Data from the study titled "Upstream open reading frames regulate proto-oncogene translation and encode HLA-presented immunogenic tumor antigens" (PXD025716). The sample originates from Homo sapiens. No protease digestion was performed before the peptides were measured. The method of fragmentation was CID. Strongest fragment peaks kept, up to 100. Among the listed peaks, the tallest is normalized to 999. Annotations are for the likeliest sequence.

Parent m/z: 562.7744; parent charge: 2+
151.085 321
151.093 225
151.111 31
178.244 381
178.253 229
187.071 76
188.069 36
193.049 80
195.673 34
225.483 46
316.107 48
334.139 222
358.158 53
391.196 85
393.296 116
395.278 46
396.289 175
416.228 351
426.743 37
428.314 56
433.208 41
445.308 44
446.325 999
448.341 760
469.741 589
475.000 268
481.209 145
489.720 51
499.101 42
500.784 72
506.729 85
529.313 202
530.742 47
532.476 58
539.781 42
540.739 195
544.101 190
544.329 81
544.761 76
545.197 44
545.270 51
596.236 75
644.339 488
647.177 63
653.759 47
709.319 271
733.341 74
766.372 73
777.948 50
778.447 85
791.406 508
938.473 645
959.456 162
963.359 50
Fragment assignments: 416.228 = y_3, 529.313 = y_4, 644.339 = y_5, 791.406 = y_6, 938.473 = y_7, 469.741 = y_7++, 187.071 = b_2, 334.139 = b_3, 481.209 = b_4, 596.236 = b_5, 709.319 = b_6, 959.456 = b_8
Ranking:
- GEFFDIHLF, probability 0.99
PTMs: none
Molecular formula: C56H73N11O14
Theoretical neutral mass: 1123.5338 Da
Mass error: +0.4 ppm
Intensity explained: 40%
Cleavages seen: 6 of 8
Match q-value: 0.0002
From protein: von Willebrand factor (VWF, P04275)
Position in protein: 89-97
Measured neutral mass: 1123.534 Da